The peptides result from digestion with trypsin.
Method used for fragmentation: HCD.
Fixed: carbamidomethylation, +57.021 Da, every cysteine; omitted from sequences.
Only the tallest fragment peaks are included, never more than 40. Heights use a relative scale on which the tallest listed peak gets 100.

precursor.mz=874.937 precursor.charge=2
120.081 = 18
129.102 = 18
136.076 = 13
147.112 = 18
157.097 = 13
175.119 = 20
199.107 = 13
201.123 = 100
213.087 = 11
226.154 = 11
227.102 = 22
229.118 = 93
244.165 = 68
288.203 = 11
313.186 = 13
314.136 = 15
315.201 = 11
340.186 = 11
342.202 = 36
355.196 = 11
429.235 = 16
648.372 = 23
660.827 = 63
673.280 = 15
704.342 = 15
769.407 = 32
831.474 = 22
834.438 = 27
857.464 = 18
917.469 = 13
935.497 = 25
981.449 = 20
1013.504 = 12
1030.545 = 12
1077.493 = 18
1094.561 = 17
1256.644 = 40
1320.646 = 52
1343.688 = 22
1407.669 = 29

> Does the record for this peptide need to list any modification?
Yes, record oxidation on M8.

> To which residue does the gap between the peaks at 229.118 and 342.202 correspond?
Spacing 113.084 -> leucine or isoleucine (L/I), residue mass 113.084.

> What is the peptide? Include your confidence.
* DIISPELM[+15.9949]ADYLQPK | 99%

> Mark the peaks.
129.10 is y1-H2O; 136.08 is imm Y; 147.11 is y1; 199.11 is internal PE-CO; 201.12 is a2; 226.15 is y2-H2O; 227.10 is internal PE; 229.12 is b2; 244.17 is y2; 314.14 is internal SPE; 340.19 is internal PEL; 342.20 is b3; 355.20 is y3-NH3; 429.24 is b4; 648.37 is y5; 660.83 is y11 2+; 673.28 is internal PELM[+15.9949]AD; 704.34 is y12 2+; 834.44 is y7; 917.47 is y8-CH4SO; 1094.56 is y9; 1256.64 is y11-CH4SO; 1320.65 is y11; 1343.69 is y12-CH4SO; 1407.67 is y12

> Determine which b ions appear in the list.
b2, b3 and b4.